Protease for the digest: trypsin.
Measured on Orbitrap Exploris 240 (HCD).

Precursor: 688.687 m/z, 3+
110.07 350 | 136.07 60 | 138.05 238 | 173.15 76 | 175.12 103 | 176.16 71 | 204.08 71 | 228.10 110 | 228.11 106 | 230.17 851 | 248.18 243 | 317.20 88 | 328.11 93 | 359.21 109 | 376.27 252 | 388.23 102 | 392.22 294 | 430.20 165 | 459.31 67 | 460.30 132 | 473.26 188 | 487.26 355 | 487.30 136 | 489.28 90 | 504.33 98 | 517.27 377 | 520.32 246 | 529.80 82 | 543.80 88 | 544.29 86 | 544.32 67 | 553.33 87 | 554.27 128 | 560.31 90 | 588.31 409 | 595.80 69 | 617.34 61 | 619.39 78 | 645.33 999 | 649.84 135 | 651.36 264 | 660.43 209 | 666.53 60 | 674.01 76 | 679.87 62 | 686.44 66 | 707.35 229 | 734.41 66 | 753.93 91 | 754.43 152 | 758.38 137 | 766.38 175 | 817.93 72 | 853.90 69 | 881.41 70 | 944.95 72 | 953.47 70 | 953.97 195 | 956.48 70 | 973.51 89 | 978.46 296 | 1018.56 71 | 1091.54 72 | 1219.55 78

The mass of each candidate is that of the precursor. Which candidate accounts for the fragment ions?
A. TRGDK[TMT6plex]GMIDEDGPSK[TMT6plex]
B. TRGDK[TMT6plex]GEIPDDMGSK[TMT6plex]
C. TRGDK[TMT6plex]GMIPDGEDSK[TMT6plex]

B, sequence TRGDK[TMT6plex]GEIPDDMGSK[TMT6plex]. For the b and y ions, the match counts are 3 for A, 14 for B and 3 for C.

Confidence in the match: 99%
Identified fragments: 230.17: cleaved tag; 328.11: int PDD; 376.27: y1; 430.20: b4; 487.26: b7^2; 520.32: y3; 543.80: b8^2; 544.32: int K[TMT6plex]GE; 649.84: b10^2; 651.36: y4; 707.35: b11^2; 766.38: y5; 817.93: y11^2; 881.41: y6; 956.48: b7-NH3; 973.51: b7; 978.46: y7; 1091.54: y8